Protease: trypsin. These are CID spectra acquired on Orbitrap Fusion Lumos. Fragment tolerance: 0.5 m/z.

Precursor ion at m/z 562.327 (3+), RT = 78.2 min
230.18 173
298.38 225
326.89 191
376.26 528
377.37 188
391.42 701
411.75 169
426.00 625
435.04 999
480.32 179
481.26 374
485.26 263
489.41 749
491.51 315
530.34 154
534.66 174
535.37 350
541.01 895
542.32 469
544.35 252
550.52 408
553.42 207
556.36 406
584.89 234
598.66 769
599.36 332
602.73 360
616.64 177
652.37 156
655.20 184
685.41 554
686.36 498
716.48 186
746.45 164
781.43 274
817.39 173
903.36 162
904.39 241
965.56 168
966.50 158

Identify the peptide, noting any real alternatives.
1. [+229.1629]-NHPMLM[+15.9949]NLLK[+229.1629] (90%)
2. [+229.1629]-NHPM[+15.9949]LMNLLK[+229.1629] (10%)
Localization is not certain.

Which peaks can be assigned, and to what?
y1 376.26; y1 M+1 377.37; b5++ 411.75; b2 481.26; b6++ 485.26; y2 489.41; b7++ 542.32; a3 550.52; precursor-H2O+++ 556.36; b8++ 598.66; y8++ or y3 602.73; b9++ 655.20; y4 716.48

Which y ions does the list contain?
y1, y2 and y4.

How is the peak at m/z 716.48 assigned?
The ion y4 accounts for m/z 716.48: the last 4 residues (NLLK), charge 1+.